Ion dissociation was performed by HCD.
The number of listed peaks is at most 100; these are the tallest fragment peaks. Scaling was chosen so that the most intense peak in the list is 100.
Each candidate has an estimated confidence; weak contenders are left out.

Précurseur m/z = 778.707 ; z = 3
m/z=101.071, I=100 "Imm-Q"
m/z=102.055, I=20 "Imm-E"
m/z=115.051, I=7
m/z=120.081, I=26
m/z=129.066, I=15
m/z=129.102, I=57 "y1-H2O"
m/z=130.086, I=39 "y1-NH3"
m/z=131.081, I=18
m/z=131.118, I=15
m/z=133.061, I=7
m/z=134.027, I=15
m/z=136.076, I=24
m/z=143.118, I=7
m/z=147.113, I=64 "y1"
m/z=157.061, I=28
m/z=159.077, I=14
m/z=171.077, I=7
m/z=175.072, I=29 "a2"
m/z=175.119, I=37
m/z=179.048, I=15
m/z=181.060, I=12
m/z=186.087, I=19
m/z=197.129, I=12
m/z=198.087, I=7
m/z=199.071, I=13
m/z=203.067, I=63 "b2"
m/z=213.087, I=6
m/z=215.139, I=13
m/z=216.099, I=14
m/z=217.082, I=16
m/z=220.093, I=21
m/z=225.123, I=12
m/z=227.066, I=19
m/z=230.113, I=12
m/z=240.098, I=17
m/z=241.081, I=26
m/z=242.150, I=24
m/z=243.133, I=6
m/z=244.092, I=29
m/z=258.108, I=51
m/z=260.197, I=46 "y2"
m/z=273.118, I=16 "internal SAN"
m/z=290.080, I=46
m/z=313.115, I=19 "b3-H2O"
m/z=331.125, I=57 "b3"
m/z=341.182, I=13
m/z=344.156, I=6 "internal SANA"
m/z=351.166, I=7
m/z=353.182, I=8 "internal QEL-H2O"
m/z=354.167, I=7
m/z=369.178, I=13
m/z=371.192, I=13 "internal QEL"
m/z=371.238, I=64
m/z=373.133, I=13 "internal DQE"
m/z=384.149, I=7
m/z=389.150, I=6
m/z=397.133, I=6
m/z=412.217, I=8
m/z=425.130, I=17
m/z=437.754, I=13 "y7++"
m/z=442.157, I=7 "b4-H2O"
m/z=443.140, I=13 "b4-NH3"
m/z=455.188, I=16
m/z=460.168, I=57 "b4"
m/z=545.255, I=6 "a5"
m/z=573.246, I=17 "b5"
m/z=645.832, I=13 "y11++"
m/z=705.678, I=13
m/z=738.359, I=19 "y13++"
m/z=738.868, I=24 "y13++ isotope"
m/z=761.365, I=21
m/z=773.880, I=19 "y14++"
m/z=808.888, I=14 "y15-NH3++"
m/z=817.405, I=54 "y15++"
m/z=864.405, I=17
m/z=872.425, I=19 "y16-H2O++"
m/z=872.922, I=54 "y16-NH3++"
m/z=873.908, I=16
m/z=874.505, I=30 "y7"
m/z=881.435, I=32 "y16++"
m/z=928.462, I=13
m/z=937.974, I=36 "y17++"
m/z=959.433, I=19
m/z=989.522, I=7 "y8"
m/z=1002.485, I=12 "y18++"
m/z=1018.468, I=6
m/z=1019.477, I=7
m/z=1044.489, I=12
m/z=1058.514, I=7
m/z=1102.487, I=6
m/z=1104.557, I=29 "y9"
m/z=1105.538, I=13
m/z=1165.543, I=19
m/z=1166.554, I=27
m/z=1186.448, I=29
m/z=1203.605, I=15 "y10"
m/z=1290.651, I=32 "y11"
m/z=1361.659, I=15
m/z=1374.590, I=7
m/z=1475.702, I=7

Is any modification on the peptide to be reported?
None to report.

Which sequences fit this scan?
- SDQELQSANASVDDSRLEELK [99%]

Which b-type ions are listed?
b2, b3, b4 and b5.

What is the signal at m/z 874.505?
The identity of the m/z 874.505 peak is y7: the last 7 residues (SRLEELK), charge 1+.

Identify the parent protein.
Ubiquitin-like modifier-activating enzyme 1 (UBA1, P22314), residues 810 to 830.